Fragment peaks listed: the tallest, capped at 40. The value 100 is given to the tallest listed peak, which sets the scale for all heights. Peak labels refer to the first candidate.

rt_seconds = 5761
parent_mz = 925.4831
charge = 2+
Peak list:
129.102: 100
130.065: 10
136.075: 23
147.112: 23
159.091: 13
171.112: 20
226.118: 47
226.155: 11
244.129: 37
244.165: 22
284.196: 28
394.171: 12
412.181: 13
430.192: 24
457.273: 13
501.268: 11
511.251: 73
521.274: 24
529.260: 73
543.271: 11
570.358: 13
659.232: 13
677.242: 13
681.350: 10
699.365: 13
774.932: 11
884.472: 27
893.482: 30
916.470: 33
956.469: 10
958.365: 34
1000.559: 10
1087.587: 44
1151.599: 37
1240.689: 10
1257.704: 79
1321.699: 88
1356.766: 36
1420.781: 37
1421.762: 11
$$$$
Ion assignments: 147.112: y(1)+ | 521.274: y(4)+ | 1151.599: y(10)+ | 1321.699: y(12)+ | 774.932: y(14)++ | 430.192: b(4)+ | 529.260: b(5)+ | 699.365: b(7)+ | 129.102: y(1)-H2O+ | 457.273: y(4)-CH4SO+ | 570.358: y(5)-CH4SO+ | 1000.559: y(9)-CH4SO+ | 1257.704: y(12)-CH4SO+ | 1356.766: y(13)-CH4SO+ | 412.181: b(4)-H2O+ | 511.251: b(5)-H2O+ | 681.350: b(7)-H2O+ | 501.268: a(5)+ | 893.482: p-CH4SO++ | 916.470: p-H2O++
Rank 1: EGDKVGLSESTLLNM[+15.9949]LK
Match probability: 90%
Competing matches: nothing close
Modified residues: oxidation on M15
Molecular formula: C78H136N20O29S
Precursor mass error: +0.7 ppm
Explained intensity: 62%
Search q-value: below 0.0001

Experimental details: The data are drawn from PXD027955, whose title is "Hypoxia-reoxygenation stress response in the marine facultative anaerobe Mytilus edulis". Organism of origin: Mytilus edulis. Sample conditions: material: digestive gland mitochondria; extract: phosphoprotein enrichment; treatment: hypoxia-reoxygenation (10 min anoxia, 15 min reoxygenation). The digestion used trypsin. Run on Q Exactive.